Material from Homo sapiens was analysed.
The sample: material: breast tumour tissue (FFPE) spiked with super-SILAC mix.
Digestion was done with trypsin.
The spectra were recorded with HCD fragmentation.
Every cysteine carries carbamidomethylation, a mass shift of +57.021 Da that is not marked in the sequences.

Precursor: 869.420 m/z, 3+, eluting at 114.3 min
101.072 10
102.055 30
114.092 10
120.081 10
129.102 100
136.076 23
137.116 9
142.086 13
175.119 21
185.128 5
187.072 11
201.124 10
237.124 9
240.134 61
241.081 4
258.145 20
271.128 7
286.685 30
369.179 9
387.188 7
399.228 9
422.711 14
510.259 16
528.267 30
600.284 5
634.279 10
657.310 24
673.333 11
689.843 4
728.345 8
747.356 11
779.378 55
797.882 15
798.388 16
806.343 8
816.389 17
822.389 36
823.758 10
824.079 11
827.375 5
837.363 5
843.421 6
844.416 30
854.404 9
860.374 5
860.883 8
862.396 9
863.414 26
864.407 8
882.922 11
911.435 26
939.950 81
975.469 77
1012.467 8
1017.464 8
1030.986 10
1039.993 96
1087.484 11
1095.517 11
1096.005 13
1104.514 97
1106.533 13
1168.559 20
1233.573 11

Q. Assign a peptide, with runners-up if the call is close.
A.
* [Acetyl]-VEKEEAGGGISEEEAAQYDRQIR, probability 0.99

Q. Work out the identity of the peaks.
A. 101.072: Imm-Q, 102.055: Imm-E, 114.092: a1, 136.076: Imm-Y, 142.086: b1, 175.119: y1, 201.124: internal IS, 240.134: internal EK-H2O, 258.145: internal EK, 271.128: b2, 286.685: y4++, 369.179: internal EKE-H2O, 387.188: internal EKE, 399.228: b3, 510.259: b4-H2O, 528.267: b4, 657.310: b5, 689.843: y11++, 728.345: b6, 779.378: y21+++, 797.882: y13++, 798.388: y13++ isotope, 822.389: y22+++, 863.414: prec-H2O+++, 882.922: y15++, 911.435: y16++, 939.950: y17++, 975.469: y18++, 1030.986: y19-H2O++, 1039.993: y19++, 1087.484: b20-NH3++, 1095.517: y20-H2O++, 1096.005: b20++, 1104.514: y20++, 1168.559: y21++